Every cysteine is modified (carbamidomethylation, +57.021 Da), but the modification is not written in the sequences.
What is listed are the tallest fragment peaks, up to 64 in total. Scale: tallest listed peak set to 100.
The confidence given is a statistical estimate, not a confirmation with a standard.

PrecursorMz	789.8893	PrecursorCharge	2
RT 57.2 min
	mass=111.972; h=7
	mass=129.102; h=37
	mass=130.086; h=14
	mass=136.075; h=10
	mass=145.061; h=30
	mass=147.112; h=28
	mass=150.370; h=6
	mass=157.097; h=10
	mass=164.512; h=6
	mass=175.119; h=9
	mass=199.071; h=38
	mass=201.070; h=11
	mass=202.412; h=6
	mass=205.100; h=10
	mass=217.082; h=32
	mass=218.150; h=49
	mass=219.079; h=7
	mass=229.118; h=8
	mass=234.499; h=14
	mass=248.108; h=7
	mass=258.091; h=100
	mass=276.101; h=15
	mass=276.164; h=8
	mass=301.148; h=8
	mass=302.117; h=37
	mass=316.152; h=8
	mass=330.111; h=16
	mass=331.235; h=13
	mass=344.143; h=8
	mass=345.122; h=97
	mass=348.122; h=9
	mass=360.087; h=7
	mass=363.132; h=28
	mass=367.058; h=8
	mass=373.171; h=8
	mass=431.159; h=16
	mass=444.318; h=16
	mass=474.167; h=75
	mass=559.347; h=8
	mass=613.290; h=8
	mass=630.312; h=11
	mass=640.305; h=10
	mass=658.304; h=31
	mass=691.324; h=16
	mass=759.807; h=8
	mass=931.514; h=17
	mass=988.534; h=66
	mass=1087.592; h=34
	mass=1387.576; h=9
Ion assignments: 147.112 y1; 218.150 y2; 331.235 y3; 444.318 y4; 559.347 y5; 931.514 y9; 988.534 y10; 1087.592 y11; 145.061 b1; 276.101 b2; 363.132 b3; 129.102 y1-H2O; 130.086 y1-NH3; 258.091 b2-H2O; 345.122 b3-H2O; 474.167 b4-H2O; 248.108 a2; 157.097 internal VG; 199.071 internal SE-H2O; 201.070 internal MS-H2O; 217.082 internal SE; 219.079 internal MS; 229.118 internal EV; 301.148 internal VGGS; 316.152 internal SEV; 330.111 internal MSE-H2O; 344.143 internal VED; 348.122 internal MSE; 373.171 internal SEVG
Best match: (+43.01)-TMSEVGGSVEDLIAK
Probability correct: 0.99
Formula: C65H111N17O26S; Mass error: +2.1 ppm; Explained intensity: 77%; Bonds covered: 11 of 14; Source protein: Cathepsin D (CTSD, P07339); Residues: 35-49; Precursor neutral mass: 1577.764 Da

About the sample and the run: Taxon: Homo sapiens. Sample conditions: material: lung tissue; clinical group: lung squamous cell carcinoma tumor; method: label-free LC-MS/MS, Q Exactive, basic reversed-phase fractionation; fraction: bRPLC fraction 12. Enzyme: trypsin. Tandem mass spectra were obtained by HCD.